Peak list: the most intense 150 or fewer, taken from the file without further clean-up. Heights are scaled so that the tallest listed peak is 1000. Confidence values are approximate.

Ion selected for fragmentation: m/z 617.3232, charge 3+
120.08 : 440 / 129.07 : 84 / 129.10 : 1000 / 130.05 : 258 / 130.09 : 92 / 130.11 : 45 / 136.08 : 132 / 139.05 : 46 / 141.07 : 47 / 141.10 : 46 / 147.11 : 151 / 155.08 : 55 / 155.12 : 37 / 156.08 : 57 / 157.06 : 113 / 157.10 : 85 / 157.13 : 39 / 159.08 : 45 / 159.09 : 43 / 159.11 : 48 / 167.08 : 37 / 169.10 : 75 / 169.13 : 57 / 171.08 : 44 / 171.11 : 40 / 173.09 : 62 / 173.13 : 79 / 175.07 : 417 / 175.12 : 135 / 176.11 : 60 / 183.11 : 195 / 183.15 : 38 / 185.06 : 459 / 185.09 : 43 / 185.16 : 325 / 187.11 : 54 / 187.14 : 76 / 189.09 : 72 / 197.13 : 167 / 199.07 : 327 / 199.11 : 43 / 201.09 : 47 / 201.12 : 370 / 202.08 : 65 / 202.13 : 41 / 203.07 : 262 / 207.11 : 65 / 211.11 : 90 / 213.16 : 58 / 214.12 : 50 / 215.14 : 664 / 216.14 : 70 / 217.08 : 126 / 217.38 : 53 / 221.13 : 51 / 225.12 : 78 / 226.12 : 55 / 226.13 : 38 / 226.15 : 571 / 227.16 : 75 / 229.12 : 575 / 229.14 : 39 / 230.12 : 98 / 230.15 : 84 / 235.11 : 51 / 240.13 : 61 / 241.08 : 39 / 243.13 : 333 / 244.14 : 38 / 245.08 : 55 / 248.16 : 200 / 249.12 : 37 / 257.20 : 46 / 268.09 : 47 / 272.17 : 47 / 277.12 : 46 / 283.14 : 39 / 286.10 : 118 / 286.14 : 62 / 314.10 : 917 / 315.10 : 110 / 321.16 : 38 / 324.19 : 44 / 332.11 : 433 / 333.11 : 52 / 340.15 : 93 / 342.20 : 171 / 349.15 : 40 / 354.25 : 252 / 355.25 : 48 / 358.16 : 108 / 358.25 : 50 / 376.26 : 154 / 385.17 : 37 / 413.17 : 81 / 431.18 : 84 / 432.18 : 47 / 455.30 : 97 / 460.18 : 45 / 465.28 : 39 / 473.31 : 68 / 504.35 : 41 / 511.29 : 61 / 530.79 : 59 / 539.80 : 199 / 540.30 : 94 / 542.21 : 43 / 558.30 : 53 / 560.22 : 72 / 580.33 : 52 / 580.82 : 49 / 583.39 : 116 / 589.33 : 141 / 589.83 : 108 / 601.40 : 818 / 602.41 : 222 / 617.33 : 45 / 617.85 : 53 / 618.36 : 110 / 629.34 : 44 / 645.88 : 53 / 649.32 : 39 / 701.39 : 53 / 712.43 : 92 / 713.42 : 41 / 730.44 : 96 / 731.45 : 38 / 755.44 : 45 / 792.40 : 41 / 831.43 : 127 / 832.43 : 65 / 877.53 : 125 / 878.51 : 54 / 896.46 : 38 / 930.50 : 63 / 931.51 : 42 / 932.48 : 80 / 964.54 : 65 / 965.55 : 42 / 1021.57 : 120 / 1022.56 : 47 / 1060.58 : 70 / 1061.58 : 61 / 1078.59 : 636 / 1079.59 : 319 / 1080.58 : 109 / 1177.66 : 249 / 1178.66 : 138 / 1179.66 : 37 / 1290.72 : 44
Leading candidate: DSEVEIVGGSFEPKKTK
Estimated probability: 99%
Other possibilities: n/a
Modifications: none; Molecular formula: C81H132N20O29; Explained intensity: 76%; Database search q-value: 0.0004; Neutral mass: 1848.948 Da; Order not fixed by the main ion series: D1-S2, S10-F11
Peak annotations: 120.08 is immonium F | 129.10 is y1-H2O | 130.09 is y1-NH3 | 130.11 is y1-H2O iso1 | 147.11 is y1 | 157.10 is internal VG | 175.07 is a2 | 185.06 is b2-H2O | 185.16 is internal IV-CO | 189.09 is internal SE-CO | 199.07 is internal SE-H2O | 201.12 is internal EV-CO | 202.08 is internal GGS | 202.13 is internal EV-CO iso1 | 203.07 is b2 | 207.11 is internal SF-CO | 211.11 is internal EV-H2O | 213.16 is internal IV | 214.12 is internal VGG | 215.14 is internal EI-CO | 216.14 is internal EI-CO iso1 | 217.08 is internal SE | 225.12 is internal EI-H2O | 226.15 is internal PK | 227.16 is internal PK iso1 | 229.12 is internal EV | 230.12 is internal EV iso1 | 230.15 is y2-H2O | 235.11 is internal SF | 243.13 is internal EI | 244.14 is internal EI iso1 | 248.16 is y2 | 249.12 is internal FE-CO | 257.20 is internal KK | 277.12 is internal FE | 314.10 is b3-H2O | 315.10 is b3-H2O iso1 | 324.19 is internal VEI-H2O | 332.11 is b3 | 333.11 is b3 iso1 | 340.15 is internal EVE-H2O | 342.20 is internal VEI | 349.15 is internal GGSF | 354.25 is internal PKK | 355.25 is internal PKK iso1 | 358.16 is internal EVE | 358.25 is y3-H2O | 376.26 is y3 | 413.17 is b4-H2O | 431.18 is b4 | 432.18 is b4 iso1 | 455.30 is internal PKKT | 504.35 is y4 | 511.29 is y9++ | 530.79 is y10-H2O++ | 539.80 is y10++ | 540.30 is y10++ iso1 | 542.21 is b5-H2O | 560.22 is b5 | 580.33 is y11-H2O++ | 580.82 is y11-NH3++ | 583.39 is y5-H2O | 589.33 is y11++ | 589.83 is y11++ iso1 | 601.40 is y5 | 602.41 is y5 iso1 | 645.88 is y12++ | 701.39 is y13-H2O++ | 712.43 is y6-H2O | 713.42 is y6-NH3 | 730.44 is y6 | 731.45 is y6 iso1 | 964.54 is y8 | 965.55 is y8 iso1 | 1021.57 is y9 | 1060.58 is y10-H2O | 1061.58 is y10-H2O iso1 | 1078.59 is y10 | 1079.59 is y10 iso1 | 1177.66 is y11 | 1178.66 is y11 iso1 | 1179.66 is y11 iso2

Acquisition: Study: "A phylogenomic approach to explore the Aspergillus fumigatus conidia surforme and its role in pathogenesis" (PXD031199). Sample conditions: material: conidial surface peptides (trypsin shaving); medium: potato dextrose agar. Protease for the digest: trypsin. The data come from Q Exactive HF.